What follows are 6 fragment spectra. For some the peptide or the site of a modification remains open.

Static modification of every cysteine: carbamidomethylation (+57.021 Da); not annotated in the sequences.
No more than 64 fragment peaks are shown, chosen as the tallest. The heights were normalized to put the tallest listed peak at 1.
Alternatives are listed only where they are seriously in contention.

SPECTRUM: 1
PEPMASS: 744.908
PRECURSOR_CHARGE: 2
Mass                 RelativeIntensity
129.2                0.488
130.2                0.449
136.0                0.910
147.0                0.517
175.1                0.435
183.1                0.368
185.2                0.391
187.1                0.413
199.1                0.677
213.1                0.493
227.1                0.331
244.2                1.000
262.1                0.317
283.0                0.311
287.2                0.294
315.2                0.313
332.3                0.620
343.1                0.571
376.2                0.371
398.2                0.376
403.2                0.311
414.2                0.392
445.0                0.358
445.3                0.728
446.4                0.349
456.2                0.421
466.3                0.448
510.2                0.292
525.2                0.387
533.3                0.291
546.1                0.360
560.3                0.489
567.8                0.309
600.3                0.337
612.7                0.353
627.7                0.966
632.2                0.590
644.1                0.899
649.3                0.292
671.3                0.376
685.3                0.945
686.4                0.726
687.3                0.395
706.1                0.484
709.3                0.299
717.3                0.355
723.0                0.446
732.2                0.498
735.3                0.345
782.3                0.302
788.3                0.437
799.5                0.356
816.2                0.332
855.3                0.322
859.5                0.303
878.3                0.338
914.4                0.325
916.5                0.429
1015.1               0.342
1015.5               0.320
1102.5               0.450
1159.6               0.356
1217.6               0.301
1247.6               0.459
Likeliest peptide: KLTMDQVIDIGQK
Chance of being right: 0.99
Intensity explained: 17%
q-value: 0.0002
Fragment annotation:
147.0	y1
332.3	y3
445.3	y4
560.3	y5
1015.5	y9
1247.6	y11
343.1	b3
717.3	b6
456.2	b4-H2O
315.2	a3

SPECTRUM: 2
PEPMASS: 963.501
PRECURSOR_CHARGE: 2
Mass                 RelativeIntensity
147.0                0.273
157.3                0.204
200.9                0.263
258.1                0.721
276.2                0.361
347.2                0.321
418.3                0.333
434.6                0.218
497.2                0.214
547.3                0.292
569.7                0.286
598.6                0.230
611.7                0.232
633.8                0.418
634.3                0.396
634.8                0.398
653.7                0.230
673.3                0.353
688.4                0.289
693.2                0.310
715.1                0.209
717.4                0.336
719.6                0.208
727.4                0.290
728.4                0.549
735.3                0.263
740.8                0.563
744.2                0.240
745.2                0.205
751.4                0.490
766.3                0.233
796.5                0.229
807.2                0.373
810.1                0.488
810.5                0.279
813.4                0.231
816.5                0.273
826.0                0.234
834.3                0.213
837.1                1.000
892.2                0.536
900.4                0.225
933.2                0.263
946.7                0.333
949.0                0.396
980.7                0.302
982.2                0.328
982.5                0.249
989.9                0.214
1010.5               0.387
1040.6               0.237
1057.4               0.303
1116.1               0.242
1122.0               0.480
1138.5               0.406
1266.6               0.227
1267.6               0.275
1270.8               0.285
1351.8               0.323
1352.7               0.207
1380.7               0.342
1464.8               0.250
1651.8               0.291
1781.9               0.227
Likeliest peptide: GPTSEVRPSVQAGIEAAEK
Chance of being right: 0.99
Intensity explained: 23%
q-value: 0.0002
Fragment annotation:
147.0	y1
276.2	y2
347.2	y3
418.3	y4
547.3	y5
717.4	y7
727.4	b7
1010.5	b10
1138.5	b11
569.7	b11^2
1266.6	b13
633.8	b13^2
826.0	b17^2
796.5	a8
982.5	a10

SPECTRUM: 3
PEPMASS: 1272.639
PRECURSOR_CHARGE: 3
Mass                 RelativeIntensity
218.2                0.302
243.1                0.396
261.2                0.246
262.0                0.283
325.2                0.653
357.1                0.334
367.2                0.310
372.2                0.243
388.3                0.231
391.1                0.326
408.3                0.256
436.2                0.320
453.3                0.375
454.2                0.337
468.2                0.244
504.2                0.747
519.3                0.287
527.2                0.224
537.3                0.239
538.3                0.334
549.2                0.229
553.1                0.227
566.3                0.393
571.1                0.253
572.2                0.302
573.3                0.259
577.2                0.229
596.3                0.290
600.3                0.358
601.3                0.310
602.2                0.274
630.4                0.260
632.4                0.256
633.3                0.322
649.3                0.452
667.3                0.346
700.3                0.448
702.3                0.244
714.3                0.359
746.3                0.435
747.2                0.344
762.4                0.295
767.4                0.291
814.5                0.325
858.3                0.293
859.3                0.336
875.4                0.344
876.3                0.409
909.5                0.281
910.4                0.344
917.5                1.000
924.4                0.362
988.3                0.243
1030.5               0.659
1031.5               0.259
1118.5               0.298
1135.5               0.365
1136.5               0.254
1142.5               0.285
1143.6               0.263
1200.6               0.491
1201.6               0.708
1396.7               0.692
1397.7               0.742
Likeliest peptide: IM(ox)NEIEELFPLNAGITIESECPVGLIGDDIEAVAK
Chance of being right: 0.90
Intensity explained: 42%
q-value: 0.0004
Fragment annotation:
218.2	y2
388.3	y4
630.4	y6
917.5	y9
1030.5	y10
1200.6	y12
1396.7	y14
261.2	b2
504.2	b4
746.3	b6
875.4	b7
988.3	b8
1135.5	b9
243.1	b2-H2O
357.1	b3-H2O
600.3	b5-NH3
858.3	b7-NH3
1118.5	b9-NH3
1201.6	b21-H2O^2
1031.5	y10 M+1
1136.5	b9 M+1
1397.7	y14 M+1

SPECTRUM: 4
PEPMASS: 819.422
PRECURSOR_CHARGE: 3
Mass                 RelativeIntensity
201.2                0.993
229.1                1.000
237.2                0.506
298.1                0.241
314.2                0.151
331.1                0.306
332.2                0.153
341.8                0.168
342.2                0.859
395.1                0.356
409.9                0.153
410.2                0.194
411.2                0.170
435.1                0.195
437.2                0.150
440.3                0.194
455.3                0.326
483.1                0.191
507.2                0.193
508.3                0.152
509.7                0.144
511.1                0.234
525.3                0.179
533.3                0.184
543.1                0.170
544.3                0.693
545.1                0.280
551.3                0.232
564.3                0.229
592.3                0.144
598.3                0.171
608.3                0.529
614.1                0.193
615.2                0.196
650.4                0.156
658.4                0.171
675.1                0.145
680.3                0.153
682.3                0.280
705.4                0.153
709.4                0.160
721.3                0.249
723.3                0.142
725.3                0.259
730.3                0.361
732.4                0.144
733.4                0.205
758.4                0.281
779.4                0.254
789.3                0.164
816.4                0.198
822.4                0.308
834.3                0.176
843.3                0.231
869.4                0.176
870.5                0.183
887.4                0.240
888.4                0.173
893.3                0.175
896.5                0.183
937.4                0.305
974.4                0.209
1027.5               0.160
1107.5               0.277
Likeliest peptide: unassigned

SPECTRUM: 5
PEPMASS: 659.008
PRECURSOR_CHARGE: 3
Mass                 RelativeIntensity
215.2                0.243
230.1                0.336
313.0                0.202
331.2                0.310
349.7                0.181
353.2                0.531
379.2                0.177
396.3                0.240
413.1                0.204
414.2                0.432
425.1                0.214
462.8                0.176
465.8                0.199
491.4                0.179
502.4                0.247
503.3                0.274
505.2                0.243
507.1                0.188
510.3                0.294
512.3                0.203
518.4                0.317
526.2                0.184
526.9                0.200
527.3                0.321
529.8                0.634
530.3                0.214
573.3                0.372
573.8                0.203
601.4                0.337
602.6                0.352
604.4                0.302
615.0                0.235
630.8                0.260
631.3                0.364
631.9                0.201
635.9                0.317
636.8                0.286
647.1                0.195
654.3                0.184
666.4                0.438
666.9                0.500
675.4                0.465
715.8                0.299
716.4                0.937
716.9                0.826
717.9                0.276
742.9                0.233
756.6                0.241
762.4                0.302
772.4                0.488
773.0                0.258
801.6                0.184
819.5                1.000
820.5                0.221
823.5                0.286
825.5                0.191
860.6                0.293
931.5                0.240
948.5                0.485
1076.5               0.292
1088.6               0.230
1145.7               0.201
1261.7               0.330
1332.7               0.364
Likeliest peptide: none found

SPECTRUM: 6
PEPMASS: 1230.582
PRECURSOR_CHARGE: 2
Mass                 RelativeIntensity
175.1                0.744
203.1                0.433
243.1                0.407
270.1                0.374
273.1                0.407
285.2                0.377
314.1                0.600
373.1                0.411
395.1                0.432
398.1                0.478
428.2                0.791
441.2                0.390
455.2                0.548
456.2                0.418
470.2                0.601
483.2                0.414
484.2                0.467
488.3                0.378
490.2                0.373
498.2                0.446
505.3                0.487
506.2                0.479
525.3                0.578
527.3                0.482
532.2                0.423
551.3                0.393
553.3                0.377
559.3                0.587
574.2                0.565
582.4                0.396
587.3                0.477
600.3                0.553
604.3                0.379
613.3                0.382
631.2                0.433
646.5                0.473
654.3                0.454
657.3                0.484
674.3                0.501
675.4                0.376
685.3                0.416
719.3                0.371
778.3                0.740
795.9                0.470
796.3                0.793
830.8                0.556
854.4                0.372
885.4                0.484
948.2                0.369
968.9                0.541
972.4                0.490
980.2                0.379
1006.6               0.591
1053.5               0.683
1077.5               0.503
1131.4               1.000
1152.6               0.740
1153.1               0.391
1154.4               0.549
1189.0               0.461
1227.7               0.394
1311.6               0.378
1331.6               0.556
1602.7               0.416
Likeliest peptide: none found

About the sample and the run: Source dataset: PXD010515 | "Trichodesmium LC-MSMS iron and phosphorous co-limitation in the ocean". The biological source of the sample is Trichodesmium erythraeum IMS101. Sample details: strain: IMS101. Digestion of the proteins employed trypsin. Spectrometer: Orbitrap Fusion. Fragment m/z values are accurate only to about 0.5.